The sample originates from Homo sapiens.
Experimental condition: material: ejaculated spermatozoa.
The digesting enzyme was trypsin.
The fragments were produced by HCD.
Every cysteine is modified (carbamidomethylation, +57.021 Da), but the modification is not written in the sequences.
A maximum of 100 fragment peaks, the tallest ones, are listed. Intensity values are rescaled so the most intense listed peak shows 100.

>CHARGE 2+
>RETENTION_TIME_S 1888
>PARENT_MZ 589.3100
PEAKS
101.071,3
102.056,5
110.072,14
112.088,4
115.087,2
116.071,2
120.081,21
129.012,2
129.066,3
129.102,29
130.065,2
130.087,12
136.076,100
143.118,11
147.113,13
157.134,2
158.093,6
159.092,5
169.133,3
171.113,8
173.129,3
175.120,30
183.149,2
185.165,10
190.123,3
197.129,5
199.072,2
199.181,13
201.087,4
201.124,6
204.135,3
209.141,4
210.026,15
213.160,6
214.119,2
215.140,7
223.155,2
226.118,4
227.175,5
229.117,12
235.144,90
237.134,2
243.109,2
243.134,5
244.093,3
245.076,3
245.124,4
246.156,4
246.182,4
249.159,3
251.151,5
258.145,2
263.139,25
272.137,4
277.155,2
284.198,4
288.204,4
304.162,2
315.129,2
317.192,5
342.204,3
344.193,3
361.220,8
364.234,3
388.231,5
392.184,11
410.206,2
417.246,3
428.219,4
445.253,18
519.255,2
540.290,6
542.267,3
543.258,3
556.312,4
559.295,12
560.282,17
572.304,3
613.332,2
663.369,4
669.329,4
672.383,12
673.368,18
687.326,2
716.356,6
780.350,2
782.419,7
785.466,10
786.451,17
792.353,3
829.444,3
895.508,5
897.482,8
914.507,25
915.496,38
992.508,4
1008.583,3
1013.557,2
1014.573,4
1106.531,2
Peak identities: y1 at 175.120 | y2 at 246.156 | y3 at 317.192 | y4 at 445.253 | y5 at 560.282 | y6 at 673.368 | y7 at 786.451 | y8 at 915.496 | y9 at 1014.573 | b2 at 263.139 | b3 at 392.184 | y1-NH3 at 158.093 | y5-NH3 at 543.258 | y8-H2O at 897.482 | b6-NH3 at 716.356 | a2 at 235.144 | internal-LI-CO at 199.181 | internal-VE-CO at 201.124 | internal-EL-CO at 215.140 | internal-LI at 227.175 | internal-VE at 229.117 | internal-EL at 243.134 | internal-N[Deamidated]Q at 244.093 | internal-N[Deamidated]QA at 315.129 | internal-VEL at 342.204 | internal-IN[Deamidated]QA at 428.219 | imm. Q at 101.071 | imm. E at 102.056 | imm. R-NH3 at 112.088 | imm. Y at 136.076
Ranked matches:
1. YVELIN[Deamidated]QAAR: strong
Elemental formula: C52H84N14O17 | Theoretical neutral mass: 1176.6139 Da | Error: -7.2 ppm | Bonds covered: 9 of 9 | From protein: Angiotensin-converting enzyme (ACE, P12821) | Taxon: Homo sapiens | Precursor neutral mass: 1176.605 Da | Residues whose order the peaks leave open: none